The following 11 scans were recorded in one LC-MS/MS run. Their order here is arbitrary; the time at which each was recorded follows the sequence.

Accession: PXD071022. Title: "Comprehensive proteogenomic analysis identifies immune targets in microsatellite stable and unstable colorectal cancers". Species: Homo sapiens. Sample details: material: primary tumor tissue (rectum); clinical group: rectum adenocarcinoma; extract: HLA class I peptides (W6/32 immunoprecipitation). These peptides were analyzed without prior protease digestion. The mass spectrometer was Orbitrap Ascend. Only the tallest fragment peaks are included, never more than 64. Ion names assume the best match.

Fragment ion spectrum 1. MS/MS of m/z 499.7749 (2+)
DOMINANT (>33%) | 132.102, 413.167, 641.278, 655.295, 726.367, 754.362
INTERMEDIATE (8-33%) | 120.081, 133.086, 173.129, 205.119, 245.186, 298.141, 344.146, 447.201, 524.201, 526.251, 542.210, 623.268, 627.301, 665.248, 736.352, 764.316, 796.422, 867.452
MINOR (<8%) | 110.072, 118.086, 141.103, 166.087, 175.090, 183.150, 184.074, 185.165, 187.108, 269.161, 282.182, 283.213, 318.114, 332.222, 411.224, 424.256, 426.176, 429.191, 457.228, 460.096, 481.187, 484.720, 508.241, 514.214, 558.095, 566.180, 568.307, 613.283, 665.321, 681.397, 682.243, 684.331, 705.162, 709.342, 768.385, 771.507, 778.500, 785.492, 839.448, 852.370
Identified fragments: y1+ = 132.10, a2+ = 183.15, y2+ = 245.19, b3+ = 282.18, int PAE = 298.14, int DEV = 344.15, b4+ = 411.22, int PAED = 413.17, int DEVL = 457.23, b5-H2O+ = 508.24, b5+ = 526.25, int PAEDE = 542.21, a6+ = 627.30, int PAEDEV = 641.28, b6+ = 655.30, a7+ = 726.37, b7-H2O+ = 736.35, b7+ = 754.36, a8+ = 839.45, b8+ = 867.45
Hits:
* LPAEDEVLL - 0.98
Recorded at 92.3 min

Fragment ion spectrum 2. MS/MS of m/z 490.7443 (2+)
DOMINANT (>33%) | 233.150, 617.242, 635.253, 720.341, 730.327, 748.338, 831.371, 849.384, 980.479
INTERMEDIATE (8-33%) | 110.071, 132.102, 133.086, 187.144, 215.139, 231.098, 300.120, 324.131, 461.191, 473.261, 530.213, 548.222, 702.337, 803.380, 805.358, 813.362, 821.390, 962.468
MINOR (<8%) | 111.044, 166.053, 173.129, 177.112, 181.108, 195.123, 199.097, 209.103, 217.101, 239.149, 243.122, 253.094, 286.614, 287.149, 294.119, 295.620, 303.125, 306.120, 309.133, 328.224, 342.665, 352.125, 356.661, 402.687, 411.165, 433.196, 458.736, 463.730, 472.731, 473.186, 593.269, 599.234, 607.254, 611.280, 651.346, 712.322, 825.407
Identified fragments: immonium H = 110.07, y1+ = 132.10, a2+ = 181.11, b2+ = 209.10, y2-H2O+ = 215.14, b4++ = 231.10, y2+ = 233.15, int DH = 253.09, b3-H2O+ = 306.12, b3+ = 324.13, y3-H2O+ = 328.22, int ADHS = 411.17, a4+ = 433.20, b4+ = 461.19, b5-H2O+ = 530.21, b5+ = 548.22, a6+ = 607.25, b6-H2O+ = 617.24, b6+ = 635.25, a7+ = 720.34, b7-H2O+ = 730.33, b7+ = 748.34, a8+ = 821.39, y8-H2O+ = 825.41, b8-H2O+ = 831.37, b8+ = 849.38, prec+ = 980.48
Hits:
* HADHSSLTL - 0.99
Recorded at 40.0 min

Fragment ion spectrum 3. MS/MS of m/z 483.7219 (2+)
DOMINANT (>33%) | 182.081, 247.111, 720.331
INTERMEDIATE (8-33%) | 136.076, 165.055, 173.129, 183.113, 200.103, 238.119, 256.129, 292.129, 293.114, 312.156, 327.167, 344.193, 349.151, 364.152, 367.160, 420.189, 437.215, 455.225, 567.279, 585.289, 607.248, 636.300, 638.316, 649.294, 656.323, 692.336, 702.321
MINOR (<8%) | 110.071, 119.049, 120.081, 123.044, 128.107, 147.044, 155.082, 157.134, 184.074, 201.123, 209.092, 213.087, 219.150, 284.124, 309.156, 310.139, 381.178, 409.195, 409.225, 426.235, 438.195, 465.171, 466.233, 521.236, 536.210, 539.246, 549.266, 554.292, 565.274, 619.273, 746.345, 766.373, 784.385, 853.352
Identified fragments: immonium H = 110.07, a2+ = 157.13, y2+ = 247.11, int PDA = 284.12, int PDAP = 381.18, b8++ = 409.20, b4+ = 437.22, int DHPD = 465.17, b6+ = 649.29, a7+ = 692.34, b7-H2O+ = 702.32, b7+ = 720.33, y8+ = 853.35
Hits:
* LADHPDAPM - 0.99
Recorded at 38.7 min

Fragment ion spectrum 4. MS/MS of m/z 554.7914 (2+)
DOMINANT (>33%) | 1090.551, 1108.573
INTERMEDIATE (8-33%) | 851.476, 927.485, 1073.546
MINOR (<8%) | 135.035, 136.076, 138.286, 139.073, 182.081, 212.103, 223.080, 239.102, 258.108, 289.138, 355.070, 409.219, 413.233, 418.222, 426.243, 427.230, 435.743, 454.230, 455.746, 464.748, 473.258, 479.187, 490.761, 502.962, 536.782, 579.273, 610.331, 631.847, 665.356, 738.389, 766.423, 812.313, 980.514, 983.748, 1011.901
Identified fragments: immonium Y = 136.08, y1+ = 182.08, y2+ = 239.10, b2+ = 258.11, y7++ = 426.24, b7-NH3++ = 427.23, b7++ = 435.74, y4+ = 454.23, y8++ = 490.76, y5+ = 610.33, y6+ = 738.39, b6-NH3+ = 766.42, y7+ = 851.48, y8+ = 980.51, prec+ = 1108.57
Hits:
* QEIQRKSGY - 0.99
Recorded at 16.4 min

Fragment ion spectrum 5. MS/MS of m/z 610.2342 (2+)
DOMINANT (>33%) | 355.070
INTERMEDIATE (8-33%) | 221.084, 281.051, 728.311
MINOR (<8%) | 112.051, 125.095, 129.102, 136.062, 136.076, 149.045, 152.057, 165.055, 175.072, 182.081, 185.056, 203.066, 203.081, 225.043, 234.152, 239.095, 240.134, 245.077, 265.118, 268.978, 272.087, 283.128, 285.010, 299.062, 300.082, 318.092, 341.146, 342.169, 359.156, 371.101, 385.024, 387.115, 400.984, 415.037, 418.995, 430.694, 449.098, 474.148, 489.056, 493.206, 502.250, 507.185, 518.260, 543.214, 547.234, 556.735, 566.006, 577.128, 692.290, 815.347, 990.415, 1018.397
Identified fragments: immonium Y = 136.08, a2+ = 175.07, y1+ = 182.08, b2-H2O+ = 185.06, b2+ = 203.07, y2-H2O+ = 265.12, y2+ = 283.13, b3-H2O+ = 300.08, b3+ = 318.09, b4-H2O+ = 387.12, b5-H2O+ = 474.15, y7+ = 728.31, y8+ = 815.35
Hits:
* DSDSSPSSSSTY - 0.99
Recorded at 26.2 min

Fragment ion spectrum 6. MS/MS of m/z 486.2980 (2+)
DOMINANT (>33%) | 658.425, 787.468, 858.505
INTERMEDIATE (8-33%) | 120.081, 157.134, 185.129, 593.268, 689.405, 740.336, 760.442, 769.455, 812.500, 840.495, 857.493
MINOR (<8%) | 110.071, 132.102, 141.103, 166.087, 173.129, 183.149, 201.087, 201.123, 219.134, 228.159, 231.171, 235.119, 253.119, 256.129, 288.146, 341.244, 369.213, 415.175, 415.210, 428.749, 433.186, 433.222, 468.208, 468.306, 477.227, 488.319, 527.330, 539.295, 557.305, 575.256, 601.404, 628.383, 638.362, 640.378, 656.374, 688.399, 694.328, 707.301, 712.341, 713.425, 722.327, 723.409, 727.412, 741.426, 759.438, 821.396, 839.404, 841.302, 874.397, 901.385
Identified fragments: y1+ = 132.10, a2+ = 157.13, int TV-CO = 173.13, b2+ = 185.13, int AE = 201.09, int TV = 201.12, y2+ = 231.17, y4+ = 488.32, y5+ = 601.40, b6+ = 640.38, y6+ = 658.43, b7-H2O+ = 723.41, b7+ = 741.43, y7-H2O+ = 769.46, y7+ = 787.47, a8+ = 812.50, b8+ = 840.50, y8+ = 858.51
Hits:
* LAEGLRTVL - 0.99
Recorded at 74.5 min

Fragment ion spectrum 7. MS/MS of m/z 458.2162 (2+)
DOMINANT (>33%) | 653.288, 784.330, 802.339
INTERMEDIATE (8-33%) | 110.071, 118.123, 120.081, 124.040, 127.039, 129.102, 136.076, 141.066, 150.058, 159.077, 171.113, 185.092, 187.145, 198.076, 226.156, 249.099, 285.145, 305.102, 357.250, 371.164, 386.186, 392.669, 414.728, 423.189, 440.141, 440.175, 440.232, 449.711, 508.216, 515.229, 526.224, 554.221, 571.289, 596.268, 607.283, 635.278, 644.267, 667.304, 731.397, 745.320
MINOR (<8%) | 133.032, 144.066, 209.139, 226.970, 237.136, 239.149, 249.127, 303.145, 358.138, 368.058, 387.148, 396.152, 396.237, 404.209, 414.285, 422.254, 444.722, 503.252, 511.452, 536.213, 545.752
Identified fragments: immonium H = 110.07, y1+ = 150.06, b2+ = 171.11, y2+ = 249.13, y3+ = 386.19, y7-H2O++ = 392.67, int EEH = 396.15, y4+ = 515.23, y5+ = 644.27, b6+ = 667.30, y6+ = 745.32, y7-H2O+ = 784.33, y7+ = 802.34
Hits:
* IGTEEHVM - 0.99
Recorded at 37.6 min

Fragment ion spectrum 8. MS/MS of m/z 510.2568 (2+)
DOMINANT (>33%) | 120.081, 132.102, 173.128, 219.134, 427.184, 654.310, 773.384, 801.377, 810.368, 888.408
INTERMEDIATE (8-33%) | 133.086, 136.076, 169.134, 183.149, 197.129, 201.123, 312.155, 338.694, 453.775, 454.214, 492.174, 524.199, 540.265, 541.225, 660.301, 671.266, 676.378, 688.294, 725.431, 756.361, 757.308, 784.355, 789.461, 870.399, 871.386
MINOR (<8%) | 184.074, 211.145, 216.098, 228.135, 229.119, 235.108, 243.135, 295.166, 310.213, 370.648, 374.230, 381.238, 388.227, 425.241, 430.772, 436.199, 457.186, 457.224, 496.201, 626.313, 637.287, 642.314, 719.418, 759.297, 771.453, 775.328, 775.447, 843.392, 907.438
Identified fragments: immonium F = 120.08, y1+ = 132.10, int PV-CO = 169.13, a2+ = 183.15, int PV = 197.13, y2-H2O+ = 201.12, b2+ = 211.15, y2+ = 219.13, int FS = 235.11, b3+ = 310.21, int PVD = 312.16, b4+ = 425.24, int PVDD = 427.18, int DDNF = 492.17, b5+ = 540.27, int PVDDN = 541.23, a6+ = 626.31, b6-NH3+ = 637.29, b6+ = 654.31, int PVDDNF = 688.29, a7+ = 773.38, b7-NH3+ = 784.36, b7+ = 801.38, b8-H2O+ = 870.40, b8-NH3+ = 871.39, b8+ = 888.41
Hits:
* LPVDDNFSL - 0.98
Recorded at 96.7 min

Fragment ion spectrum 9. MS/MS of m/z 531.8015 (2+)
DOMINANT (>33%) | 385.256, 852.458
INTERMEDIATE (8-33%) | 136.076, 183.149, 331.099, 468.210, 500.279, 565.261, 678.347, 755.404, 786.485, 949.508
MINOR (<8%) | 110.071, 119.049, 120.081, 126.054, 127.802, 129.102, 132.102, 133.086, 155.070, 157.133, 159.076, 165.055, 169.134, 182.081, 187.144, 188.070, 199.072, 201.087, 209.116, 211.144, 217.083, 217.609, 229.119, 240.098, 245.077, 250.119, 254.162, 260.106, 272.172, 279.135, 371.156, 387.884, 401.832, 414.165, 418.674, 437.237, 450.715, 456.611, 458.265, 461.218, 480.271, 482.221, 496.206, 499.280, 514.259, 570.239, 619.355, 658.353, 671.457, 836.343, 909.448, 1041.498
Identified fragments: y1+ = 132.10, int TG = 159.08, a2+ = 183.15, b2+ = 211.14, int PR = 254.16, int PTGD = 371.16, y3+ = 385.26, int PPTGD = 468.21, y4+ = 500.28, int PPPTGD = 565.26, y6+ = 658.35, b7+ = 678.35, y7+ = 755.40, y8+ = 852.46, y9+ = 949.51
Hits:
* LPPPTGDPRL - 0.99
Recorded at 53.6 min

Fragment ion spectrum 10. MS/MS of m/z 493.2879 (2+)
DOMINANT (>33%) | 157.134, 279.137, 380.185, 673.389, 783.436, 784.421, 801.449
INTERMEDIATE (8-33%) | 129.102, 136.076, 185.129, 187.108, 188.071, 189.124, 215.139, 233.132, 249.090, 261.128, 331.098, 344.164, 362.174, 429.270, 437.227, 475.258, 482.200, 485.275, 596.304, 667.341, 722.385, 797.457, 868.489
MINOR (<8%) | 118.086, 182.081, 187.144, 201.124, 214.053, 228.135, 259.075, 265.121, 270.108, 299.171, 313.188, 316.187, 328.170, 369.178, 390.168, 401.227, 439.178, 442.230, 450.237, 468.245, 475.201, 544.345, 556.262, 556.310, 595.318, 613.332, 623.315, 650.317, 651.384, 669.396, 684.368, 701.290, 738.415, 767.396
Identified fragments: y1+ = 118.09, a2+ = 157.13, b2+ = 185.13, y2+ = 189.12, y3-H2O+ = 299.17, b3+ = 313.19, y7++ = 401.23, b4+ = 442.23, int QEKV = 485.28, y5+ = 544.35, b6-H2O+ = 651.38, b6+ = 669.40, y6+ = 673.39, y7-H2O+ = 783.44, y7-NH3+ = 784.42, b7+ = 797.46, y7+ = 801.45, b8+ = 868.49
Hits:
* ALQEKVQAV - 0.99
Recorded at 39.2 min

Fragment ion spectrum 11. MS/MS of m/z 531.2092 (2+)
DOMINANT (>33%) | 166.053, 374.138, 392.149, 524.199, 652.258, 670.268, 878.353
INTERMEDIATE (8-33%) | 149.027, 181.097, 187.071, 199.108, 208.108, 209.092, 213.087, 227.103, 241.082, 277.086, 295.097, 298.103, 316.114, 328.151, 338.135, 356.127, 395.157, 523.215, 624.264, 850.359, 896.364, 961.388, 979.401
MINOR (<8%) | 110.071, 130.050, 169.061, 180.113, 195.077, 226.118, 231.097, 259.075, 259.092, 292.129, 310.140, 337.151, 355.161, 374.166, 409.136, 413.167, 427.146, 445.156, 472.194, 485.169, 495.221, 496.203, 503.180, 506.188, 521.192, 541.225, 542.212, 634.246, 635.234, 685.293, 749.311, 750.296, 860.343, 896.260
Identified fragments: y1+ = 166.05, int EG-H2O = 169.06, int EG = 187.07, int PE-CO = 199.11, b2-H2O+ = 208.11, b2-NH3+ = 209.09, b2+ = 226.12, int PE = 227.10, y2-CH4SO+ = 231.10, int EE-H2O = 241.08, int EE = 259.09, y2-H2O+ = 277.09, y2+ = 295.10, int EGE-H2O = 298.10, int EGE = 316.11, y3-CH4SO+ = 328.15, b3-H2O+ = 337.15, b3-NH3+ = 338.14, b3+ = 355.16, y3-H2O+ = 374.14, y3+ = 392.15, b4-NH3+ = 395.16, int PEGE = 413.17, int EGEE = 445.16, y4-H2O+ = 503.18, y4+ = 521.19, b5-H2O+ = 523.22, b5-NH3+ = 524.20, b5+ = 541.23, int PEGEE = 542.21, b6-H2O+ = 652.26, b6+ = 670.27, b7-H2O+ = 749.31, b7-NH3+ = 750.30, b8-H2O+ = 878.35, b8+ = 896.36
Hits:
* QPEGEEPEM[Oxidation] - 0.99
Recorded at 18.0 min